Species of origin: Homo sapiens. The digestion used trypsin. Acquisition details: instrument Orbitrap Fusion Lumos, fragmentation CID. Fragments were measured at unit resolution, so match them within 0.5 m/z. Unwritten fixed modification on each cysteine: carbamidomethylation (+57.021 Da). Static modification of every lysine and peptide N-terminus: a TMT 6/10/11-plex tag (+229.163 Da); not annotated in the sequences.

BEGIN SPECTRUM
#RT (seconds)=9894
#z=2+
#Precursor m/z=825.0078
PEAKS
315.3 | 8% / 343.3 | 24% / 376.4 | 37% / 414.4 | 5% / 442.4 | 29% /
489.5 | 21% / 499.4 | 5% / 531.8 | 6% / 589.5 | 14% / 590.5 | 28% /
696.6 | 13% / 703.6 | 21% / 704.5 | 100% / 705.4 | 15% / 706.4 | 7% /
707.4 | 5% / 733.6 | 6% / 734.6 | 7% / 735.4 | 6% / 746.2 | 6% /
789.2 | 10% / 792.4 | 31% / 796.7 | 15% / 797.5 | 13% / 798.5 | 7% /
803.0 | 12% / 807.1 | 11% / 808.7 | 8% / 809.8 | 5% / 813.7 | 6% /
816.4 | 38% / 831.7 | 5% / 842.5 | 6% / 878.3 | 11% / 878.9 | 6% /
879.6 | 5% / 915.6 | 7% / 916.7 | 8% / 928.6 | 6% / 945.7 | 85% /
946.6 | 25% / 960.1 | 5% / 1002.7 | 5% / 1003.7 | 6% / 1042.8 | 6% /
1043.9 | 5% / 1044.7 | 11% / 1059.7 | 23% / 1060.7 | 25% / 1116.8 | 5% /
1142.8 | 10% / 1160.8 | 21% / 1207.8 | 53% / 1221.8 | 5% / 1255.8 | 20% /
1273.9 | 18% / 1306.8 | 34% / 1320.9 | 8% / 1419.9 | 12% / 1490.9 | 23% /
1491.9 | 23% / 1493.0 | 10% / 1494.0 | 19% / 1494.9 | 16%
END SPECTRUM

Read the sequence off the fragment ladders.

Given a precursor m/z of 825.0078 and a charge of 2+, the neutral mass equals 1648.001 Da.

Here is the y series, read from the C-terminus and starting from water plus a proton (19.018):
y1 376.4: +357.4 = K(+229.16)
y2 489.5: +113.1 = L/I
y3 590.5: +101.0 = T
y4 703.6: +113.1 = L/I
y5 831.7: +128.1 = Q
y6 945.7: +114.0 = N
y7 1060.7: +115.0 = D
y8 1207.8: +147.1 = F
y9 1306.8: +99.0 = V
Remainder from the last y ion to MH+: 342.2 = L/I with the terminal +229.16

b fragments, read from the N-terminus, starting with one proton (1.007):
b1 343.3: +342.3 = L/I with the terminal +229.16
b2 442.4: +99.1 = V
b3 589.5: +147.1 = F
b4 704.5: +115.0 = D
b(n) 1059.7: +355.2 = residues left unassigned
b(n) 1160.8: +101.1 = T
b(n) 1273.9: +113.1 = L/I
Difference between MH+ less water and the last b ion: 357.1 = K(+229.16)

The sequence assigned to this spectrum is LVFDNQLTIK, and its computed mass is 1647.997 Da. These steps cannot tell L from I.

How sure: 99%
Fragment assignments:
mz,ion
315.3,a1
343.3,b1
376.4,y1
414.4,a2
442.4,b2
489.5,y2
589.5,b3
590.5,y3
703.6,y4
704.5,b4
705.4,b4 isotope
813.7,y5-H2O
816.4,precursor-H2O++
831.7,y5
945.7,y6
1059.7,b7
1060.7,y7
1142.8,b8-H2O
1160.8,b8
1207.8,y8
1255.8,b9-H2O
1273.9,b9
1306.8,y9